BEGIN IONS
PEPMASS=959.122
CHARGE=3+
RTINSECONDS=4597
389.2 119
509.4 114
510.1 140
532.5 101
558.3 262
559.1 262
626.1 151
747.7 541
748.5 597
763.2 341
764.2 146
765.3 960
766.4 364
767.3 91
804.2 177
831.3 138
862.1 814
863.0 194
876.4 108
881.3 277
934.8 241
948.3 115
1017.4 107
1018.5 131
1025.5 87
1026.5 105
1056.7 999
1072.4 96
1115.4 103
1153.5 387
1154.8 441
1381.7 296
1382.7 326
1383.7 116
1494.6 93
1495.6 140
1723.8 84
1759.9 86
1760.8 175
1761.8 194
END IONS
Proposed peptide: [TMTpro]-VM[Oxidation]TIPYQPMPASS[Phospho]PVIC[Carbamidomethyl]AGGQDR (likely, 80%); else [TMTpro]-VM[Oxidation]TIPYQPMPAS[Phospho]SPVIC[Carbamidomethyl]AGGQDR (unlikely, 10%)
Protein match: Poly(rC)-binding protein 1 (Pcbp1, P60335) | Residues: 178-200 | Neutral mass: 2874.344 Da
Interpreted peaks (best match):
y14++: 747.7
y7: 763.2
y7 13C: 764.2
b4: 765.3
b4 13C: 766.4
y15-H2O++: 804.2
y16++: 862.1
y8: 876.4
b6: 1025.5
b16++: 1056.7
y10: 1072.4
b7: 1153.5
b9: 1381.7
y14: 1494.6

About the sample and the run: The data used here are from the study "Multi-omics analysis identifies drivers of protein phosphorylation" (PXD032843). Taxon: Mus musculus. Conditions of this sample: strain: Collaborative Cross strains (mixed in multiplex); material: kidney; treatment: fasted 6 hours; extract: Fe-NTA phosphopeptide enrichment; multiplexed samples: male and female mice of 58 Collaborative Cross strains plus pooled reference. The enzyme used for digestion was trypsin. Fragmentation was done with CID. Fragment masses are of low resolution, good to about 0.5 m/z.